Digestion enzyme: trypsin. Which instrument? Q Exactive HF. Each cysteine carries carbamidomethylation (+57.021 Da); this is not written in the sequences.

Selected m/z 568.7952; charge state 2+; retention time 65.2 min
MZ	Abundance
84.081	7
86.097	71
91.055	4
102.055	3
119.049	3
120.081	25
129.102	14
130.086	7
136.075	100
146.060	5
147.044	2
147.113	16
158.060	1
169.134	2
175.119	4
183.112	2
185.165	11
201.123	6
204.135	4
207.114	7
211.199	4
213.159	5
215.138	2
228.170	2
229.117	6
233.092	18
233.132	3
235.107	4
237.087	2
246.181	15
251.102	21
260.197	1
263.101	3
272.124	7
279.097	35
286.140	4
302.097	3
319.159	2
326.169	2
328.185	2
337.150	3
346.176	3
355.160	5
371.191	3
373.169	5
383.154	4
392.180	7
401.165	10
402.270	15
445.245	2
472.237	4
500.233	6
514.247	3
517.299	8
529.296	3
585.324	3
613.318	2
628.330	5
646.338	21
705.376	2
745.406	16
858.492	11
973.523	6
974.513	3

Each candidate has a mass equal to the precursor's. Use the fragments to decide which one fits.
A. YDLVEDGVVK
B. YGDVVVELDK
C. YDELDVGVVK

Option A. Totals of matched b and y ions: 10 for A, 2 for B and 6 for C.

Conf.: 99%
Assigned peaks: immonium Y 136.075 | immonium L/I 86.097 | b2 279.097 | y6 646.338 | a2 251.102 | y1 147.113 | y7 745.406 | y2 246.181 | y4 402.270 | y1-H2O 129.102 | int. LV-CO 185.165 | y8 858.492 | int. VEDG 401.165 | y5 517.299 | immonium K-NH3 84.081 | y1-NH3 130.086 | b3 392.180 | int. DGV 272.124 | y9 973.523 | int. DL 229.117 | int. DL-CO 201.123 | y6-H2O 628.330 | int. LV 213.159 | int. EDG 302.097 | immonium E 102.055 | int. DGVV 371.191 | int. DLV 328.185 | y2-H2O 228.170